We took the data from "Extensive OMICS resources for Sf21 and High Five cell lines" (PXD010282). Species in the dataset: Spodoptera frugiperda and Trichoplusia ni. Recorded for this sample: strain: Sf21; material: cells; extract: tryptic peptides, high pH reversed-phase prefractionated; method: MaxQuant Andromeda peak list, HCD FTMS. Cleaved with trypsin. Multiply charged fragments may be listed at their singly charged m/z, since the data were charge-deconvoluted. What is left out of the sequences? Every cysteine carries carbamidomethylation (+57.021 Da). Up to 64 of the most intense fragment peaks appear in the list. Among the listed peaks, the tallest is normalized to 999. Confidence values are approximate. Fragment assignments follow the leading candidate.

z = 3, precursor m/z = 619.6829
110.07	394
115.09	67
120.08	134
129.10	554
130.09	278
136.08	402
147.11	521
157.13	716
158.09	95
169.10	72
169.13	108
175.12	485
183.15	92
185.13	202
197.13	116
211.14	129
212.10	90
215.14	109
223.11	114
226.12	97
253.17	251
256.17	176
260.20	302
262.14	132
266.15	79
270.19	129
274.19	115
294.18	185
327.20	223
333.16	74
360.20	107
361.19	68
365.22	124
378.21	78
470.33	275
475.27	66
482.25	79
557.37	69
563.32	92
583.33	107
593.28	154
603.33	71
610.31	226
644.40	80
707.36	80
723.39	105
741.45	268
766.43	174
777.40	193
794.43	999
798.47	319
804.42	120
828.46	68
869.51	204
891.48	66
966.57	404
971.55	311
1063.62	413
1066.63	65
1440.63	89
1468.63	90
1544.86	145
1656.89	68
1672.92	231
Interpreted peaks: 794.43 [b(7)]; 157.13 [a(2)]; 129.10 [y(1)-H2O]; 147.11 [y(1)]; 1063.62 [y(11)]; 966.57 [y(10)]; 798.47 [y(8)]; 260.20 [y(2)]; 130.09 [y(1)-NH3]; 470.33 [y(4)]; 741.45 [y(7)]; 1672.92 [y(16)]; 869.51 [y(9)]; 185.13 [b(2)]; 777.40 [b(7)-NH3]; 766.43 [a(7)]; 1544.86 [y(15)]; 211.14 [int. PI]; 583.33 [b(5)]; 226.12 [int. PAG]; 183.15 [int. PI-CO]; 212.10 [int. PN]; 644.40 [y(6)]; 266.15 [int. PPA]; 169.10 [int. PA]; 557.37 [y(5)]; 828.46 [y(16)-NH3++]; 475.27 [y(10)-NH3++]; 891.48 [b(8)]
Peptide candidates:
1) ALQNRPNPPAGPSSPILK (confidence 99%)
Formula: C82H137N25O24
Calculated monoisotopic mass: 1856.0268 Da
Error: +0.0 ppm
Share of listed intensity explained: 58%
Backbone bonds with an ion: 13 of 17
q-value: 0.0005
Observed mass: 1856.027 Da
Residues the ladder does not order: A1-L2, N4-R5, P6-N7, P15-I16